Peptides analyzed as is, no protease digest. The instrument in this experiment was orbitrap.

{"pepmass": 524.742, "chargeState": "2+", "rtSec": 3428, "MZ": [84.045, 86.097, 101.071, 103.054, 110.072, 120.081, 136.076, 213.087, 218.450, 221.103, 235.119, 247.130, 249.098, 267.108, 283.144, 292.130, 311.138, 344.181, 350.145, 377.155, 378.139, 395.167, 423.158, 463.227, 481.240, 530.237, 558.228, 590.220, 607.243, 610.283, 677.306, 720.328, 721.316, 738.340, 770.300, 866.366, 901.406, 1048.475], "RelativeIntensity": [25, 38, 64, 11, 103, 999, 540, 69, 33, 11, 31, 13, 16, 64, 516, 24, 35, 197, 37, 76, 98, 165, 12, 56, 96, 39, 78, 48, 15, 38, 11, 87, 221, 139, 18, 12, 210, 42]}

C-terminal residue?
L/I (leucine or isoleucine).

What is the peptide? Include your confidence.
FYQEHPDL (confidence 0.99)

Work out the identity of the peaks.
Imm-E-H2O 84.045
Imm-L/I 86.097
Imm-Q 101.071
Imm-H 110.072
Imm-F 120.081
Imm-Y 136.076
int PD 213.087
int HP 235.119
y2 247.130
int EH-H2O 249.098
int EH 267.108
a2 283.144
int YQ 292.130
b2 311.138
y3 344.181
int HPD 350.145
int QEH-H2O 377.155
int QEH 395.167
y4-H2O 463.227
y4 481.240
int YQEH 558.228
y5 610.283
y6-H2O 720.328
y6-NH3 721.316
y6 738.340
y7 901.406
p 1048.475

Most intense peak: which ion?
Ion Imm-F is the peak at m/z 120.081: the immonium ion of phenylalanine.

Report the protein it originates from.
Probable ATP-dependent RNA helicase DDX5 (DDX5, P17844), residues 58 to 65.